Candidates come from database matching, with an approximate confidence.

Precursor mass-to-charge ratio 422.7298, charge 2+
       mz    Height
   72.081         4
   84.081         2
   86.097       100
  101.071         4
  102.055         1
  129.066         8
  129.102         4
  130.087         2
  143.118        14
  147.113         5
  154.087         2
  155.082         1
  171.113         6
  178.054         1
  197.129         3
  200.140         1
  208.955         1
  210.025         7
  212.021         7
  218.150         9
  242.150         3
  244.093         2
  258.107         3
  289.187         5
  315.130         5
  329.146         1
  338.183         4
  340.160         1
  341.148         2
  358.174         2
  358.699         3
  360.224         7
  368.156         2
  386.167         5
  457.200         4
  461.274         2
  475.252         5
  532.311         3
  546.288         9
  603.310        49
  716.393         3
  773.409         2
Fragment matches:
y1 +K: 147.11
y2 +A: 218.15
y3 +A: 289.19
y4 +A: 360.22
y5 +D: 475.25
y6 +A: 546.29
y7 +G: 603.31
y8 +L: 716.39
y8^2: 358.70
y9 +G: 773.41
b2 +AG: 129.07
b3 +L: 242.15
y1-H2O: 129.10
y1-NH3: 130.09
y2-H2O: 200.14
a2: 101.07
int. GL-CO: 143.12
int. GL: 171.11
int. GAD: 244.09
int. ADA: 258.11
int. GADA: 315.13
int. ADAA: 329.15
imm. K-NH3: 84.08
imm. L/I: 86.10
Candidates:
1. AGLGADAAAK (0.99)
PTMs: none
Error: +0.0 ppm
Matched intensity: 83%
Bonds covered: 9 of 9
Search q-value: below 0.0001
Protein match: Dipeptide/oligopeptide ABC transporter periplasmic protein (RAM_41245, A0A9R0P5V1)
Protein positions: 405-414
Organism: Amycolatopsis mediterranei
Observed mass: 843.445 Da

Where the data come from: The sample was obtained from Amycolatopsis mediterranei S699. Cleavage enzyme: trypsin. Instrument used: Q Exactive.